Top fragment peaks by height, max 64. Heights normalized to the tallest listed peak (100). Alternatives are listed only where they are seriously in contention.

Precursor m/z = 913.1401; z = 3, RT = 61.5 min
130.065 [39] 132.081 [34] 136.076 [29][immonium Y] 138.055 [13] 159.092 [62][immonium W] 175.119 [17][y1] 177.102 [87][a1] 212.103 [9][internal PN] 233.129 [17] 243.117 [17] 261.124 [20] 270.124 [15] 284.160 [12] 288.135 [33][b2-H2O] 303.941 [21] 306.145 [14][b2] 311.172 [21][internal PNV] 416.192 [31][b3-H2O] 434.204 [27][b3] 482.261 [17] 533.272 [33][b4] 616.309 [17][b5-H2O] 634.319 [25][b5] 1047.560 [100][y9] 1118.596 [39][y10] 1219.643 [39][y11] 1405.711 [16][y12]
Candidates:
  (cam)-FTQVTPTSLTAQWTAPNVQLTGYR, probability 40%
Neutral mass: 2736.398 Da

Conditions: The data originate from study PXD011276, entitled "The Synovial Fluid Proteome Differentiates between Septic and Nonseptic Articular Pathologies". In terms of species, the sample is from Equus caballus. Synovial fluid treated with hyaluronidase, low-abundance proteins enriched with ProteoMiner beads, on-bead trypsin digestion with RapiGest; nano-LC C18 2 h gradient, Q Exactive HF positive DDA top12 HCD; Progenesis QI label-free quantification. Sample conditions: material: synovial fluid; health: osteochondrosis; extract: ProteoMiner low-abundance protein enrichment, on-bead tryptic digest. The digestion used trypsin.